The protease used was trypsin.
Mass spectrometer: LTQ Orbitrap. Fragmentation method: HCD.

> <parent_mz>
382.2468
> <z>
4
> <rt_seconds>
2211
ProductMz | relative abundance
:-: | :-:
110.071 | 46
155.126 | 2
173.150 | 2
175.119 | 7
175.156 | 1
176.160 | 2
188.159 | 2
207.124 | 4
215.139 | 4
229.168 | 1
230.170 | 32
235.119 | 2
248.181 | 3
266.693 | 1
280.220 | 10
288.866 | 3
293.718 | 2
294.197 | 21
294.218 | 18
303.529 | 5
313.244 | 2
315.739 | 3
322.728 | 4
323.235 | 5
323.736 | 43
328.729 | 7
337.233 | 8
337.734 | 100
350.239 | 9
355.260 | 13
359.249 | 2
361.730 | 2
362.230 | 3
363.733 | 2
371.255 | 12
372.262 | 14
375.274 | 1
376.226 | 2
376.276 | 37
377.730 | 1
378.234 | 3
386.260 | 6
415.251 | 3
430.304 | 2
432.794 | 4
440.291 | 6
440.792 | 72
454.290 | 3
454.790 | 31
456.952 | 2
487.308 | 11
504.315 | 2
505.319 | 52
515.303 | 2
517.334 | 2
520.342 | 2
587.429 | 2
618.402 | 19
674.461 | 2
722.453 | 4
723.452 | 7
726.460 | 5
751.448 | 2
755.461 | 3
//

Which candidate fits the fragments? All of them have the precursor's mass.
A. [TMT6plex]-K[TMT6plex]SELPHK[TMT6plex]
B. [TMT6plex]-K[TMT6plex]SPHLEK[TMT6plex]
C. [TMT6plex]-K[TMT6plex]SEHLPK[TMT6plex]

B fits best.

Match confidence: almost certain, 99%
Peak labels: 376.276: y1; 505.319: y2; 618.402: y3; 755.461: y4; 378.234: y4 2+; 587.429: b1; 294.218: b1 2+; 674.461: b2; 337.734: b2 2+; 386.260: b3 2+; 454.790: b4 2+; 303.529: b4 3+; 359.249: y1-NH3; 487.308: y2-H2O; 328.729: b2-H2O 2+; 207.124: int. PH-CO; 235.119: int. PH; 110.071: imm H; 230.170: cleaved tag